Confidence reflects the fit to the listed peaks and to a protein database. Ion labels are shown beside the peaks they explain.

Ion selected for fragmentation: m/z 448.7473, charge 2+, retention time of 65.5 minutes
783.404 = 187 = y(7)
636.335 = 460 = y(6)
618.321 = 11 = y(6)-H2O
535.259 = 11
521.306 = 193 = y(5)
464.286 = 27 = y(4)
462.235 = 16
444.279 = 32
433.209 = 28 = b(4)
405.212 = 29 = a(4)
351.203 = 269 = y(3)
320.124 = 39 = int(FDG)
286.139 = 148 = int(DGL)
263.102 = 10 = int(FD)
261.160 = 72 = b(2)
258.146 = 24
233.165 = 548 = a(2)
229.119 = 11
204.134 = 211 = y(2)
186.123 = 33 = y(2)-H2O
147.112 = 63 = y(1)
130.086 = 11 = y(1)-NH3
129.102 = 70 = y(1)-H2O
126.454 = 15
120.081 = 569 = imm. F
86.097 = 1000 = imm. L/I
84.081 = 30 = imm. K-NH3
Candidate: LFDGLFGK (99%)
Elemental formula: C44H65N9O11
Monoisotopic mass: 895.4804 Da
Precursor error: -0.3 ppm
Explained intensity: 97%
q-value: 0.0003
Protein match: ADP-ribosylation factor (SMACR_01609, A0A8S9A3R3)
Position in protein: 11-18
Measured neutral mass: 895.480 Da
Residues whose order the peaks leave open: none

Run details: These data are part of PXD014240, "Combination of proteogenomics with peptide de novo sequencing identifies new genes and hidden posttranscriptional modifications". The sample is from Sordaria macrospora. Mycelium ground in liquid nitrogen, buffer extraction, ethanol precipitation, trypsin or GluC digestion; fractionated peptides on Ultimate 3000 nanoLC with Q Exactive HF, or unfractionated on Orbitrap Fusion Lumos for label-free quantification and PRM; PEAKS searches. Recorded for this sample: strain: R19027 (wild type); genotype: wild type; genome: PRJNA391581; material: mycelium; time: 7 days; medium: BMM liquid medium; method: trypsin digestion, pH 8. The proteins underwent trypsin digestion.